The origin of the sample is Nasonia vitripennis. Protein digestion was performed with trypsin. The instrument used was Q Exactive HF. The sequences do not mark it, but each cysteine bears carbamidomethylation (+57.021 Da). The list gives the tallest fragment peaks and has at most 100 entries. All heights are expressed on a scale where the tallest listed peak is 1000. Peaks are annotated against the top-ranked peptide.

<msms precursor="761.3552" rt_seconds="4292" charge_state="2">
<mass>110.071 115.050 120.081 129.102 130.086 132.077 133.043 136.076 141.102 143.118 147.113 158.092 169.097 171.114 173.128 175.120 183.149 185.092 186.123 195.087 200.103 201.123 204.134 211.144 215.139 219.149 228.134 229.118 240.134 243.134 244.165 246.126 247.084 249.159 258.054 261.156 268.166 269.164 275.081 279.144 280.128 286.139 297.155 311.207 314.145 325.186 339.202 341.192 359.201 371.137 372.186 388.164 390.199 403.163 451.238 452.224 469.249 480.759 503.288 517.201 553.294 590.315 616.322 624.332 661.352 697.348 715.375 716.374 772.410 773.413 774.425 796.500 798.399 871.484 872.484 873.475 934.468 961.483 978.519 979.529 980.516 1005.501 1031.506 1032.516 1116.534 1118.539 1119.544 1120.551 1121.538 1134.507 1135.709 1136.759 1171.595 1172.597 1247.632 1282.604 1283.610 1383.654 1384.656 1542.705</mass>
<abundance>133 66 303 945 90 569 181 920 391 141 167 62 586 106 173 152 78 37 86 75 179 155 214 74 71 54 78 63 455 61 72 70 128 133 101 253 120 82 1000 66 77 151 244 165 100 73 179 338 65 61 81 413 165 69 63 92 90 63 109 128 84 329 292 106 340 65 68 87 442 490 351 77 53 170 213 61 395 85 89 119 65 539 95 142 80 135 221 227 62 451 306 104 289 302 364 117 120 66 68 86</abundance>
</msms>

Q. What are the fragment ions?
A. 129.102 -> y1-H2O | 130.086 -> y1-NH3 | 133.043 -> immonium C(cam) | 147.113 -> y1 | 186.123 -> y2-H2O | 204.134 -> y2 | 247.084 -> a2 | 258.054 -> b2-NH3 | 261.156 -> y3 | 275.081 -> b2 | 371.137 -> b3-NH3 | 372.186 -> y4-H2O | 388.164 -> b3 | 390.199 -> y4 | 403.163 -> int CLE | 503.288 -> y5 | 590.315 -> y6 | 661.352 -> y7 | 934.468 -> y9 | 1005.501 -> y10 | 1116.534 -> y11-H2O | 1247.632 -> y12

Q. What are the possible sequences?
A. NCLEACLASLEGGK (confidence 0.99)

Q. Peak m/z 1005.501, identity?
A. The signal at m/z 1005.501 is annotated y10: the last 10 residues (ACLASLEGGK), charge 1+.

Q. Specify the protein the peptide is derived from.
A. cystathionine gamma-lyase (100116486, A0A7M7G3L7), residues 60 to 73.